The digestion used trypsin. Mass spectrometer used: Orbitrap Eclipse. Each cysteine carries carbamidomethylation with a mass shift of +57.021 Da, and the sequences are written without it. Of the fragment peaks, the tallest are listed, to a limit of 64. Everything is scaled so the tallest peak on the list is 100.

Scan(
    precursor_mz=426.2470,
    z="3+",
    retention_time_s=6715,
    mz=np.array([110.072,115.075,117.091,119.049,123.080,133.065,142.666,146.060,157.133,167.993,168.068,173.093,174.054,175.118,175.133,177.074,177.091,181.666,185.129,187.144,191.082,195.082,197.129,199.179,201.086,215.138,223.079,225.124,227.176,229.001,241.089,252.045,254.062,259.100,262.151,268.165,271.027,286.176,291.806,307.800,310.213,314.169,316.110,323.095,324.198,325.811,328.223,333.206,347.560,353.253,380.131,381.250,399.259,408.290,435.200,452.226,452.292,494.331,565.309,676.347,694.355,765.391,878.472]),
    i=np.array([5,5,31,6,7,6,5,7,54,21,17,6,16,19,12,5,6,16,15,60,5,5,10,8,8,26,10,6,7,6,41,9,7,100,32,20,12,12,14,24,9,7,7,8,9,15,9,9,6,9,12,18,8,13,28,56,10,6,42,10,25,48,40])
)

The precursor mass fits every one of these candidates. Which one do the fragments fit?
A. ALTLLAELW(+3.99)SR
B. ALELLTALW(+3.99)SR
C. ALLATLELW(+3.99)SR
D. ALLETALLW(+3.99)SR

Option A: ALTLLAELW(+3.99)SR.

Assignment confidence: probable
Fragment matches:
187.144 internal LT-CO
452.226 y3+
157.133 a2+
765.391 y6+
565.309 y4+
878.472 y7+
262.151 y2+
435.200 y3-NH3+
215.138 internal LT
694.355 y5+
268.165 b3-H2O+
175.118 y1+
381.250 b4-H2O+
185.129 b2+
286.176 b3+
197.129 internal LT-H2O
676.347 y5-H2O+
310.213 internal LTL-H2O
328.223 internal LTL
399.259 b4+
199.179 internal LL-CO
201.086 internal AE
314.169 internal LAE
227.176 internal LL
494.331 b5-H2O+
173.093 internal AE-CO